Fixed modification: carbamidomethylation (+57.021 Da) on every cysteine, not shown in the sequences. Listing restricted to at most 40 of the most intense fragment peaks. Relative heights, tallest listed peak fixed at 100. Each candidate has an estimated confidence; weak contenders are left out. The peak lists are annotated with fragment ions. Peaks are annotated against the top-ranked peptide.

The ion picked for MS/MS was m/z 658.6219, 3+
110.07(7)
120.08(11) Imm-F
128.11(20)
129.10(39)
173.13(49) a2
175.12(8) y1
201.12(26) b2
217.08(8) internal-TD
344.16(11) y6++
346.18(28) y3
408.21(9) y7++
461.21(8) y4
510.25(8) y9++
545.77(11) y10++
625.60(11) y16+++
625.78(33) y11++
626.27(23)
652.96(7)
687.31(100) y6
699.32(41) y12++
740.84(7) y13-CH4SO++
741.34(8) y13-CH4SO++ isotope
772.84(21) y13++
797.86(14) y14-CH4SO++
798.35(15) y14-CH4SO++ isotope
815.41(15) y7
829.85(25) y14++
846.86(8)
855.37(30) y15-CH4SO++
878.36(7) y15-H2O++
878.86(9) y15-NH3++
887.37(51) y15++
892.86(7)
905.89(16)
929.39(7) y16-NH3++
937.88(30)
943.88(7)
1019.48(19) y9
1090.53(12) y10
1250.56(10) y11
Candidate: VTDNM[Oxidation]FCAGFKPEDGNR
How sure: 99%
PTMs: oxidation on M5 | Monoisotopic mass: 1972.8407 Da | Error: +1.6 ppm | Bond coverage: 13 of 16 | Precursor neutral mass: 1972.844 Da | Order taken from the database: G9-F10, P12-E13, G15-N16

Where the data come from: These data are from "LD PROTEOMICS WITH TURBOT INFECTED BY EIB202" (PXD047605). organism=Scophthalmus maximus. Recorded for this sample: material: liver lipid droplets; time: 48 hours post-injection; treatment: PBS injection (control). Protein cleavage by trypsin. Recorded with HCD fragmentation (instrument: Q Exactive HF).